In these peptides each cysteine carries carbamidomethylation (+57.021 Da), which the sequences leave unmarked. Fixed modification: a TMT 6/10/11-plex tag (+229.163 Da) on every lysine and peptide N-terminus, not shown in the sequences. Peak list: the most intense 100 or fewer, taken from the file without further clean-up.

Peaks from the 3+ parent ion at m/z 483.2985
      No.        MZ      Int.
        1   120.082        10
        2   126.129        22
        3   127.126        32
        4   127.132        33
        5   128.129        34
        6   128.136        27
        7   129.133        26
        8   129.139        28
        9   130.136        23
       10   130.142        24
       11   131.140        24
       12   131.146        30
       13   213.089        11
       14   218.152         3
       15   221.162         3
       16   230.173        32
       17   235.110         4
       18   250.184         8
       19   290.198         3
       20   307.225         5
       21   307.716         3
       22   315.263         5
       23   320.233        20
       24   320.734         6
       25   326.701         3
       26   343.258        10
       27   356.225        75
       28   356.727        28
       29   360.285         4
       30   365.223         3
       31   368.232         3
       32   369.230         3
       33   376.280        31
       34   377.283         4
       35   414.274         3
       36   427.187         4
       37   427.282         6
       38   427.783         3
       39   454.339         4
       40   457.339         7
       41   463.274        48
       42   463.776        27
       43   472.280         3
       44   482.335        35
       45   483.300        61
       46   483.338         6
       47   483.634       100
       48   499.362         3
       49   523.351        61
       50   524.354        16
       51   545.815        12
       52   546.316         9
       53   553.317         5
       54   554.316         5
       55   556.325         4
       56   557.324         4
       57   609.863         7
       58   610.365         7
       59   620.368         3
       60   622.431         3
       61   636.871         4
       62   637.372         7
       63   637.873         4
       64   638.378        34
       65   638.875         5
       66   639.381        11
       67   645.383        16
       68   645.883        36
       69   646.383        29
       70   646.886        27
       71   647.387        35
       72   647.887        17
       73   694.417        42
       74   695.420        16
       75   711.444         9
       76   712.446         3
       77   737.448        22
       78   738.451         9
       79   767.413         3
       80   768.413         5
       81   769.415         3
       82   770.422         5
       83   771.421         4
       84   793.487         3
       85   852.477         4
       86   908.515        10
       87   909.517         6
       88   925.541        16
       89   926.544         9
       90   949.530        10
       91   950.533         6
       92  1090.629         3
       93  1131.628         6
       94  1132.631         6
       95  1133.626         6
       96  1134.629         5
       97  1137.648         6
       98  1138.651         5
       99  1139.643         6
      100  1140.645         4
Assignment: IRPDVDFK
Assignment confidence: 99%
Not ruled out: none
PTMs: only the fixed ones | Theoretical neutral mass: 1446.8600 Da | Error: +9.4 ppm | Share of listed intensity explained: 72% | Cleavages seen: 7 of 7 | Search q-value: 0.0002 | From protein: Transcriptional regulator, LysR family (Dhaf_0263, B8G0R2) | Stretches of unproven order: none
Fragment matches:
  120.082 Imm-F
  126.129 reporter ion
  127.126 reporter ion
  127.132 reporter ion
  128.129 reporter ion
  128.136 reporter ion
  129.133 reporter ion
  129.139 reporter ion
  130.136 reporter ion
  130.142 reporter ion
  131.140 reporter ion
  131.146 reporter ion
  213.089 int. PD
  230.173 intact tag
  250.184 b2^2
  290.198 b3-NH3^2
  315.263 a1
  343.258 b1
  356.225 b4^2
  356.727 b4^2 13C
  369.230 y4^2
  376.280 y1
  377.283 y1 13C
  427.187 int. PDVD
  463.274 b6^2
  463.776 b6^2 13C
  483.300 p^3
  483.634 p^3 13C
  499.362 b2
  523.351 y2
  524.354 y2 13C
  553.317 y7^2
  620.368 y3-H2O
  638.378 y3
  639.381 y3 13C
  694.417 b4-NH3
  695.420 b4-NH3 13C
  711.444 b4
  712.446 b4 13C
  737.448 y4
  738.451 y4 13C
  793.487 b5-NH3
  852.477 y5
  908.515 b6-NH3
  909.517 b6-NH3 13C
  925.541 b6
  926.544 b6 13C
  949.530 y6
  950.533 y6 13C

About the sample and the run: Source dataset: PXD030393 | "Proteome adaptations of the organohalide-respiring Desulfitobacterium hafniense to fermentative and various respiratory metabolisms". Sample organism: Desulfitobacterium hafniense DCB-2. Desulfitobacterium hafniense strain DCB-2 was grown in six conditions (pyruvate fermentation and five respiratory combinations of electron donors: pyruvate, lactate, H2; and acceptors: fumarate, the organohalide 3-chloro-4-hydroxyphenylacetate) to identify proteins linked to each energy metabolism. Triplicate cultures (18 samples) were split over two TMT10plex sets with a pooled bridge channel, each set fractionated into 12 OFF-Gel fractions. Conditions of this sample: strain: DCB-2; material: cells; extract: OFF-Gel peptide fraction; fraction: 07. The digestion used trypsin. The mass spectrometer used was Orbitrap Fusion Lumos, with HCD as the fragmentation method.